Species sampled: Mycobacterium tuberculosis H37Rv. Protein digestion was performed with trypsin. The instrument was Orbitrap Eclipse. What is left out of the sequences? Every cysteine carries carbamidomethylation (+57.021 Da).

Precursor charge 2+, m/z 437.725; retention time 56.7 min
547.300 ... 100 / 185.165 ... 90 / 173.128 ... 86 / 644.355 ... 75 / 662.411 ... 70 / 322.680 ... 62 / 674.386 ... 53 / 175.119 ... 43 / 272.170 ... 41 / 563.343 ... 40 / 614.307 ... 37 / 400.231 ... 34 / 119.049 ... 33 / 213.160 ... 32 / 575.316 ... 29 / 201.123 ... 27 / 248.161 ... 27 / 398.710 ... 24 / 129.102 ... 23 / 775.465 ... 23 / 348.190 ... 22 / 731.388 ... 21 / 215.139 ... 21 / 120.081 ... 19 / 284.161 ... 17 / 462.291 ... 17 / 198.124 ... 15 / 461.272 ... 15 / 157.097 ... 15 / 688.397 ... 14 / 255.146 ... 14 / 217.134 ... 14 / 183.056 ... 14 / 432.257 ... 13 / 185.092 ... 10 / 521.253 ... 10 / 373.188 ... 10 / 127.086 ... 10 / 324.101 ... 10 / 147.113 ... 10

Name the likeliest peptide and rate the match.
[+42.0106]-TSPFQPR
How sure: high

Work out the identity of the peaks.
imm(F) 120.081; y(1) 175.119; y(2)-NH3 255.146; y(2) 272.170; y(5)²⁺ 322.680; PFQ internal 373.188; y(3) 400.231; y(4) 547.300; y(5) 644.355; y(6) 731.388

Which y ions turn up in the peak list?
y1, y2, y3, y4, y5 and y6.

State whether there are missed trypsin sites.
None.

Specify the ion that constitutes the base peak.
The ion y(4) gives the peak at m/z 547.300; it corresponds to the last 4 residues (FQPR), charge 1+.

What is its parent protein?
Probable transmembrane protein (Rv1234, O50451), residues 2 to 8.